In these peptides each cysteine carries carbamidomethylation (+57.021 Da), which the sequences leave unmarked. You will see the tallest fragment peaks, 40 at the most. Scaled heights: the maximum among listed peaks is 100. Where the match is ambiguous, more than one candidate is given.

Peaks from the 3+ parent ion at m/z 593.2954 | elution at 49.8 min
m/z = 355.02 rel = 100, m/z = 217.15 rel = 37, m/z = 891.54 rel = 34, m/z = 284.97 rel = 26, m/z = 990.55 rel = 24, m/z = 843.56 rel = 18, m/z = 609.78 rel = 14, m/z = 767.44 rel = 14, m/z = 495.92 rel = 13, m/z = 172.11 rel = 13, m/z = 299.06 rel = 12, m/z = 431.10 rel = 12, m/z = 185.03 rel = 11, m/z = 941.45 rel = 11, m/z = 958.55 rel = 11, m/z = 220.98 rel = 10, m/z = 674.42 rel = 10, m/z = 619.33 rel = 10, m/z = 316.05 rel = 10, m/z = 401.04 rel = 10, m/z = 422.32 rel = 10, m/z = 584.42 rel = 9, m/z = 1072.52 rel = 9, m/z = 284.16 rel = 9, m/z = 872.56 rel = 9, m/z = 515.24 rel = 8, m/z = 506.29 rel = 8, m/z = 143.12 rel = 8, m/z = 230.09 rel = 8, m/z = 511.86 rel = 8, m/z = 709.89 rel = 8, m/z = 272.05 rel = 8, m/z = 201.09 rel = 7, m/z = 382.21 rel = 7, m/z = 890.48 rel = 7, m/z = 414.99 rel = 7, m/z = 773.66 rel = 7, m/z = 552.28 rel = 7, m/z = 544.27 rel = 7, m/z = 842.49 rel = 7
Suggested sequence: MLDAEDIVGTAR[+10.0083]PDEK[+8.0142] - 0.99
PTMs: a heavy SILAC label on R12 and a heavy SILAC label on K16
Calculated monoisotopic mass: 1776.8683 Da
Mass error: -2.2 ppm
Explained intensity: 34%
Bond coverage: 8 of 15
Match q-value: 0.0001
From protein: Alpha-actinin-1 (ACTN1, P12814)
Organism: Homo sapiens
Measured neutral mass: 1776.864 Da
Annotation:
ion	m/z
a2	217.15
y2	284.16
y3-NH3	382.21
b4	431.10
y9++	495.92
y10++	552.28
y11++	609.78
y12++	674.42
y13++	709.89
y14++	767.44
y8	891.54
y9	990.55

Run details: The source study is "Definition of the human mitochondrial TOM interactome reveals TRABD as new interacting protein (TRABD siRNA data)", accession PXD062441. The sample derives from Homo sapiens. The sample: strain: HEK293 Flp-In T-REx; material: whole cell lysate; medium: SILAC DMEM high glucose with 10% dialyzed FBS; time: 72 h after siRNA transfection; silac mix: TRABD siRNA versus non-targeting siRNA. Proteolysis was carried out with trypsin. Fragmentation: HCD; instrument: Orbitrap Ascend. Fragment masses are of low resolution, good to about 0.5 m/z.